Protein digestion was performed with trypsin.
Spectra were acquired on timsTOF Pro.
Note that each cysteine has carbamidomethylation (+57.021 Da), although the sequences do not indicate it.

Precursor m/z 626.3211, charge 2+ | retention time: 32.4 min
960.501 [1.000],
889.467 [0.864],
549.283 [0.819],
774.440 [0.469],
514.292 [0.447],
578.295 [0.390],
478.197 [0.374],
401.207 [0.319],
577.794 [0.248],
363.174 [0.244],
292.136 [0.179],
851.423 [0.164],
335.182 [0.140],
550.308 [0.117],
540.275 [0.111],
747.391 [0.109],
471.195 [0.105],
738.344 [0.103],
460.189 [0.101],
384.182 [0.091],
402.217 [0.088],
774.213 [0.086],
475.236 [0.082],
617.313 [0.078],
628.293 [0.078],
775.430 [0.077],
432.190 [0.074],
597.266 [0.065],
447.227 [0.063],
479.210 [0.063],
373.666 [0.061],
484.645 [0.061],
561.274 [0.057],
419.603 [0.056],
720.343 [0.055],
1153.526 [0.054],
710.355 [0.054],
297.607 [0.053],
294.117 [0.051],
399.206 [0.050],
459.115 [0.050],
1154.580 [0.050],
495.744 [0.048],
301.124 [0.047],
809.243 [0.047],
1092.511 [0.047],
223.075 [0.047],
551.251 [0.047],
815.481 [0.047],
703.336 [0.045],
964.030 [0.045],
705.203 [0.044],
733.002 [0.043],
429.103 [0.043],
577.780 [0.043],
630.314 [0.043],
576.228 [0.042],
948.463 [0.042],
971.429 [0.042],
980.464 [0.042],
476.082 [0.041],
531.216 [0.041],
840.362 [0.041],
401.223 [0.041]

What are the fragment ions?
| m/z | ion |
|---|---|
| 401.207 | y3 +PER |
| 514.292 | y4 +L |
| 774.440 | y6 +FI |
| 889.467 | y7 +D |
| 960.501 | y8 +A |
| 549.283 | y9 2+ +H |
| 1154.580 | y10 +G |
| 577.794 | y10 2+ |
| 292.136 | b3 +PGH |
| 363.174 | b4 +A |
| 478.197 | b5 +D |
| 738.344 | b7 +FI |
| 851.423 | b8 +L |
| 384.182 | y3-NH3 |
| 540.275 | y9-H2O 2+ |
| 460.189 | b5-H2O |
| 720.343 | b7-H2O |
| 710.355 | a7 |
| 617.313 | precursor-H2O 2+ |
| 471.195 | int. HADF |

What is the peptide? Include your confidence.
PGHADFILPER 99%

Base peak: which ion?
For m/z 960.501, the assignment is y8: the last 8 residues (ADFILPER), charge 1+.

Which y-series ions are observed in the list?
y3, y4, y6, y7, y8, y9 and y10.

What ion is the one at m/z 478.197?
The identity of the m/z 478.197 peak is b5: the first 5 residues (PGHAD), charge 1+.

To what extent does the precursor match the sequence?
Calculated m/z: 626.3277; error: -10.5 ppm.